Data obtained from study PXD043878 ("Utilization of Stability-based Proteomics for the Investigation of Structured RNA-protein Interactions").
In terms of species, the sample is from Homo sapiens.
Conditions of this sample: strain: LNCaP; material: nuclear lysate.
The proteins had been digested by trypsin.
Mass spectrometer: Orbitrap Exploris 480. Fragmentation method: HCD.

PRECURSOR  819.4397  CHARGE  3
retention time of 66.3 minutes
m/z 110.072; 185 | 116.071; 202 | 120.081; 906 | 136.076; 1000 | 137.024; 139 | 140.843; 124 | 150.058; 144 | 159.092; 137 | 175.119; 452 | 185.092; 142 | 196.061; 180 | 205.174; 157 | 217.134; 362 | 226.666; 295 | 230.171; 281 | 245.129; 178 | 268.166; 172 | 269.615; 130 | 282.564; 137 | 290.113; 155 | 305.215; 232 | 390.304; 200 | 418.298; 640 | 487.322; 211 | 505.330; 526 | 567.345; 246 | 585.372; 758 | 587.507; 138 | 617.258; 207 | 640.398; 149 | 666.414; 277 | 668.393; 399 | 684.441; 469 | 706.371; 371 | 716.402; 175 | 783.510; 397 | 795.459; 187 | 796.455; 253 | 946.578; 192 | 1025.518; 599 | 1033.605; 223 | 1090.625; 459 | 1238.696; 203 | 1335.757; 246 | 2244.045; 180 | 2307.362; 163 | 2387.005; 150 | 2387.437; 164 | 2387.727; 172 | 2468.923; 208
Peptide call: [TMTpro]-LSYQNDPPFGSYVVPITVR
Estimated probability: 99%
PTMs: a TMTpro tag on the N-terminus; Formula: C108[13C]7H175N25[15N]2O32; Mass error: -4.0 ppm; Share of listed intensity explained: 62%; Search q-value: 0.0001; Taxon: Homo sapiens; Order not fixed by the main ion series: N5-D6, P7-F9, P15-V18
Peak assignments: 120.081 -> Imm-F, 136.076 -> Imm-Y, 175.119 -> y1, 217.134 -> int(PF-CO), 245.129 -> int(PF), 305.215 -> cleaved tag, 390.304 -> a1, 418.298 -> b1, 487.322 -> b2-H2O, 505.330 -> b2, 585.372 -> y5, 640.398 -> a3, 668.393 -> b3, 684.441 -> y6, 716.402 -> y13 2+, 783.510 -> y7, 796.455 -> b4, 946.578 -> y8, 1025.518 -> b6, 1033.605 -> y9, 1090.625 -> y10